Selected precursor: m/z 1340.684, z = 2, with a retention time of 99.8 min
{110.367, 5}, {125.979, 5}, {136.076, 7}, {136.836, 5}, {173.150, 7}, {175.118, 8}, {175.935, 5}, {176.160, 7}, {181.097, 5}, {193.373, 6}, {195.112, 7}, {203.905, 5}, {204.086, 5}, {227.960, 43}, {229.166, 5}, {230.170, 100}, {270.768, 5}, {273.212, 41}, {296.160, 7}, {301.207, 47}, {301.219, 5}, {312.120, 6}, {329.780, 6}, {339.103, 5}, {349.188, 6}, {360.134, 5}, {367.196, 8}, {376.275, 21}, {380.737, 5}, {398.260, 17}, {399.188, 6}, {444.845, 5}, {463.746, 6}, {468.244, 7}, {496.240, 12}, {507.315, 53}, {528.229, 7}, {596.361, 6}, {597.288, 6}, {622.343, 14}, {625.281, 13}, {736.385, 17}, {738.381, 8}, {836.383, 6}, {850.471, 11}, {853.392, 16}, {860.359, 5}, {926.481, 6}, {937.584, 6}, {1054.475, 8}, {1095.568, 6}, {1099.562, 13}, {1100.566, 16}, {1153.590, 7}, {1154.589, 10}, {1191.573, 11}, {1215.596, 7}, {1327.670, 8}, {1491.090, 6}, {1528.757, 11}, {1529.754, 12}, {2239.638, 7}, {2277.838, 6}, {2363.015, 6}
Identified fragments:
  230.170 whole tag
  507.315 y2
  301.207 b1
  273.212 a1
  376.275 y1
  398.260 b2
  736.385 y4
  1100.566 y7+i
  622.343 y3
  1099.562 y7
  625.281 internal-PPTAEE
  496.240 internal-PPTAE
  1154.589 b9+i
  367.196 internal-PPTA
  1327.670 y9
  528.229 internal-PTAEE
  136.076 immonium Y
  1153.590 b9
  296.160 internal-PPT
  399.188 internal-PTAE
  596.361 b4
First choice: (+229.16)-APPTAEELDAELDSYINDMK(+229.16)
Conf.: very likely
Monoisotopic mass: 2679.3355 Da | Backbone bonds with an ion: 10 of 19 | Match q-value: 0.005 | Species: Drosophila melanogaster

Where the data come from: Material from Drosophila melanogaster was analysed. The sample: material: embryos; time: 18-24 h after egg laying; extract: anti-HA immunoprecipitation; mixed conditions: BRWD3-HA IP and Oregon-R control IP, 3 replicates each. Proteins were cut into peptides with trypsin. Mass spectrometer Orbitrap Fusion, fragmentation HCD.